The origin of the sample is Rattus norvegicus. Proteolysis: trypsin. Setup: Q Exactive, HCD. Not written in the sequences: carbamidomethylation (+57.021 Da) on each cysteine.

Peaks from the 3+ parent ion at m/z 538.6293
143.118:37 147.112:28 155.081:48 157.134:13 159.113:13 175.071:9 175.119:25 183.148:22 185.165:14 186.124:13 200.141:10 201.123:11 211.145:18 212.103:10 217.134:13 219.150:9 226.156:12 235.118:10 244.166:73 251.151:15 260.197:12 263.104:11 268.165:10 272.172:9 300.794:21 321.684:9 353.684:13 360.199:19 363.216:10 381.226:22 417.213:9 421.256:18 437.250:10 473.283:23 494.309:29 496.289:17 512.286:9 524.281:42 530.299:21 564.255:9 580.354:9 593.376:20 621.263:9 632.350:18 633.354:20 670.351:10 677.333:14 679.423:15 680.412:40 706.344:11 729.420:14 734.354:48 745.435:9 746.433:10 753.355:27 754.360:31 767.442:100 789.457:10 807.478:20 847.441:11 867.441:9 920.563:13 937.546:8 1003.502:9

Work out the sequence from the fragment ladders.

The precursor at m/z 538.6293 with charge 3+ has a neutral mass of 1612.866 Da.

The y ions, taken from the C-terminus, build up from water plus a proton (19.018):
y1 147.112: +128.094 = K
y2 244.166: +97.054 = P
y3 381.226: +137.060 = H
y4 494.309: +113.083 = L/I
y5 593.376: +99.067 = V
y6 680.412: +87.036 = S
y7 767.442: +87.030 = S
y9 937.546: +170.104 = a gap (could be A + V, or G + L/I, in either order)
The gap from the last y ion to the whole peptide (MH+) is 676.33, which corresponds to a stretch that the mass alone does not identify

b series, reading in from the N-terminus, initial value a proton (1.007):
b2 211.145: +210.138 = a gap (could be L/I + P, in either order)
b ion 530.299: +319.154 = a gap (could be R + Y, in either order)
b ion 677.333: +147.034 = M(+15.99)
b ion 734.354: +57.021 = G
b ion 847.441: +113.087 = L/I

Sequence with mass gaps: {210.138}{319.154}M[Oxidation]GLSSVLHPK. Each L may be isoleucine.

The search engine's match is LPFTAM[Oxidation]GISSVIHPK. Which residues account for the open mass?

210.138: LP, 210.137 by calculation
319.154: FTA, 319.153 by calculation
The whole peptide comes to 1612.865 Da, against 1612.866 measured.

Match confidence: very high
Assignments: y1 at 147.11, y2 at 244.17, y3 at 381.23, y4 at 494.31, y5 at 593.38, y6 at 680.41, y7 at 767.44, y9 at 937.55, b2 at 211.15, b5 at 530.30, b6 at 677.33, b7 at 734.35, b8 at 847.44, y2-H2O at 226.16, y3-H2O at 363.22, b5-H2O at 512.29, b10-H2O at 1003.50, a2 at 183.15, internal-PFTA at 417.21, internal-SVIH at 437.25
Likely co-fragmented peptide: HGLIPNLLGEGTYAR, charge 3, m/z 537.63; its peaks: y1 at 175.12, b4 at 421.26, b6 at 632.35, b7 at 745.44, y7 at 753.36